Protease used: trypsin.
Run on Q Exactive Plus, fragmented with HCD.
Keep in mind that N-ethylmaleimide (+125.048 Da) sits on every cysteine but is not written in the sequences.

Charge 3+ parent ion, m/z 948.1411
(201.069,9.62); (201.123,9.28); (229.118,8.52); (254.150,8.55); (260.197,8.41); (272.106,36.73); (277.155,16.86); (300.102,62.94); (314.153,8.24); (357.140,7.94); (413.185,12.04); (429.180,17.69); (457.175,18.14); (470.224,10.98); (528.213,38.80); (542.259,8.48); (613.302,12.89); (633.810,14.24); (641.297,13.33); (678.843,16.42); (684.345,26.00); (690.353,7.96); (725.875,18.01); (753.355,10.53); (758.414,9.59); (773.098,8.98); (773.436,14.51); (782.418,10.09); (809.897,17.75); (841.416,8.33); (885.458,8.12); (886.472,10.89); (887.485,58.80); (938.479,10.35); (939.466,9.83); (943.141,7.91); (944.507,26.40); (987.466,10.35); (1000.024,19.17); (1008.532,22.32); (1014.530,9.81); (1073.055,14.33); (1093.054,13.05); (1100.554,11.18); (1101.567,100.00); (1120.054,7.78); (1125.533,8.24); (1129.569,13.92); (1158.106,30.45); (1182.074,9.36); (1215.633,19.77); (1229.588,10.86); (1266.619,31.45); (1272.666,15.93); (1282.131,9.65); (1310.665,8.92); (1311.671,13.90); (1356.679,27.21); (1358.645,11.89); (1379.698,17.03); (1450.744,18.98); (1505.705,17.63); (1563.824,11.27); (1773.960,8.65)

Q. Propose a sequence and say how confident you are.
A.
1) ACLDLGEQNPILAIHDQGAGGNGNVLK - 0.99

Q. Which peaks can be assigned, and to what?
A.
ion	m/z
y2	260.197
y8	758.414
y10	886.472
y11	1014.530
y12	1129.569
y13	1266.619
y13++	633.810
y14	1379.698
y14++	690.353
y15	1450.744
y15++	725.875
y16	1563.824
y16++	782.418
y18	1773.960
y18++	887.485
y19++	944.507
y20++	1008.532
y21++	1073.055
y22++	1101.567
y23++	1158.106
y24++	1215.633
b2	300.102
b3	413.185
b4	528.213
b5	641.297
y20-NH3++	1000.024
y22-NH3++	1093.054
a2	272.106
a5	613.302
LD-CO internal	201.123
LD internal	229.118
CLD internal	457.175